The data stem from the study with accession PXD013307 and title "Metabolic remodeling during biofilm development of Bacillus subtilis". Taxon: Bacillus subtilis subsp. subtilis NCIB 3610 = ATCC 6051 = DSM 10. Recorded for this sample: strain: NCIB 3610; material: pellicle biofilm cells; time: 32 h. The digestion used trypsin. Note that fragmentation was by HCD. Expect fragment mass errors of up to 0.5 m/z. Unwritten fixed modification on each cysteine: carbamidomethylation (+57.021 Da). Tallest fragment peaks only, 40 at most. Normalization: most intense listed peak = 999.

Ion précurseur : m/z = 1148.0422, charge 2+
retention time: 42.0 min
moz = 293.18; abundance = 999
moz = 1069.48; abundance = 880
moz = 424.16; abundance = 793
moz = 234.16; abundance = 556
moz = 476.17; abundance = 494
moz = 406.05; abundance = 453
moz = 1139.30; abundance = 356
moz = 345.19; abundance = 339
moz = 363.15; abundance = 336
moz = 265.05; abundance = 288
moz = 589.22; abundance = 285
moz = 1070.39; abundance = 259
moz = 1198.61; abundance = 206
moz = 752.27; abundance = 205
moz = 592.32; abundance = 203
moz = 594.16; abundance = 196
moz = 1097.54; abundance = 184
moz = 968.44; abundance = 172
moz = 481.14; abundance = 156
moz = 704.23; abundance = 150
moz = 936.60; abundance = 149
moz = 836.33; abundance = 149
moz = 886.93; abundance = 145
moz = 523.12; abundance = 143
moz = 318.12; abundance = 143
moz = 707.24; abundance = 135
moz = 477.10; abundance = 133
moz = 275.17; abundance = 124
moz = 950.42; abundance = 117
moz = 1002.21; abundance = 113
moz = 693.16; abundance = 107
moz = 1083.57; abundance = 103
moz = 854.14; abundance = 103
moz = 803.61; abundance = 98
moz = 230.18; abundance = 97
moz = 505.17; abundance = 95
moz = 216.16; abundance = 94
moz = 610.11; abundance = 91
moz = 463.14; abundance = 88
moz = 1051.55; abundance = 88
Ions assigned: [(234.16, "y2+"), (363.15, "y3+"), (476.17, "y4+"), (589.22, "y5+"), (752.27, "y6+"), (1069.48, "y9+"), (1198.61, "y10+"), (886.93, "y15++"), (936.60, "y16++"), (1002.21, "y17++"), (1083.57, "y18++"), (293.18, "b2+"), (424.16, "b3+"), (523.12, "b4+"), (610.11, "b5+"), (968.44, "b8+"), (1097.54, "b9+"), (854.14, "b14++"), (216.16, "y2-H2O+"), (345.19, "y3-H2O+"), (1051.55, "y9-H2O+"), (275.17, "b2-H2O+"), (406.05, "b3-H2O+"), (505.17, "b4-H2O+"), (592.32, "b5-H2O+"), (693.16, "b6-H2O+"), (950.42, "b8-H2O+"), (265.05, "a2+"), (1139.30, "p-H2O++"), (477.10, "y4+ iso1"), (1070.39, "y9+ iso1")]
Proposed peptides: {"EYMVSTKEEEPGYYLLESK": "99%"}
Mods: none
Monoisotopic mass: 2294.0664 Da
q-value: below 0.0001
Protein match: Putative lipoprotein YvcA (yvcA, O06965)
Residues whose order the peaks leave open: T6-E8, P11-Y13, S18-K19